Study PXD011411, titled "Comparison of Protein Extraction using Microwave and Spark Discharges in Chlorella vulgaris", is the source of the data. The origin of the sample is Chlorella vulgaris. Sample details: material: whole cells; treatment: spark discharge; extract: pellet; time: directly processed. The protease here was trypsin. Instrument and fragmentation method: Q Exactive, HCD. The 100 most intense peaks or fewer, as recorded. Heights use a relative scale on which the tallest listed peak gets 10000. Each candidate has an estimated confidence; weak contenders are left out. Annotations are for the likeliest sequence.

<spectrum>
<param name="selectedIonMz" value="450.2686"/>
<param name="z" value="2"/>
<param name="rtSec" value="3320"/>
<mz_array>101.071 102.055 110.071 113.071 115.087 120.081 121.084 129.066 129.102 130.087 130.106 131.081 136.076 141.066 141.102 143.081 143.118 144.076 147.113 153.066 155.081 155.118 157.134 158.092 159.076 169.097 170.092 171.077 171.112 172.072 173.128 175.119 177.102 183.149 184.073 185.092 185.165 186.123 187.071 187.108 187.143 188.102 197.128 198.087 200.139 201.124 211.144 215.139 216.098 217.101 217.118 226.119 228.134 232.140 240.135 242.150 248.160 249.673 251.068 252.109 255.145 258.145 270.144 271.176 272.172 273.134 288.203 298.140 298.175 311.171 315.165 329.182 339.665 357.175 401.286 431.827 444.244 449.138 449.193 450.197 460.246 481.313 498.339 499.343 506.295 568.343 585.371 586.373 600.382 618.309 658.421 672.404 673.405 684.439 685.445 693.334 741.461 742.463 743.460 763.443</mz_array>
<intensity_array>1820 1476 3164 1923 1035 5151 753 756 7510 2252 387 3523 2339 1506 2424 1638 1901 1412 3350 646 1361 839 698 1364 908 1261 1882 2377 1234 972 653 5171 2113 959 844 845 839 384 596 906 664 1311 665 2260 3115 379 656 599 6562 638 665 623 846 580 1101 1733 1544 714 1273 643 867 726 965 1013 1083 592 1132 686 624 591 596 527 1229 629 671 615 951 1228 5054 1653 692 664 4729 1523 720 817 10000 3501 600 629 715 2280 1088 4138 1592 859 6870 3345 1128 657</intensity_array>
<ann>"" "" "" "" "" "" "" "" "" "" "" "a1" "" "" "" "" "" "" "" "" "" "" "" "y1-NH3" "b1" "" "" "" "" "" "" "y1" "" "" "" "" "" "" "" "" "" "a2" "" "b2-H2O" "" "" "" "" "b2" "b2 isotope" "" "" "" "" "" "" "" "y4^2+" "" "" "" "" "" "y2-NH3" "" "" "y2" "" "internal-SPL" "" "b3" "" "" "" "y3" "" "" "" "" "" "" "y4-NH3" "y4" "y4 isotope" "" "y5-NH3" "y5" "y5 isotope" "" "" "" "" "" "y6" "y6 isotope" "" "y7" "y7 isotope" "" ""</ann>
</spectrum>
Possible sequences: {"[Carbamidomethyl]-TGVSPLLR": "strong"}
PTMs: carbamidomethylation on the N-terminus; Molecular formula: C39H70N12O12; Monoisotopic mass: 898.5236 Da; Precursor mass error: -1.1 ppm; Explained intensity: 38%; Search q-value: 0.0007; Protein's organism: Chlorella vulgaris; Order not shown by the fragments: none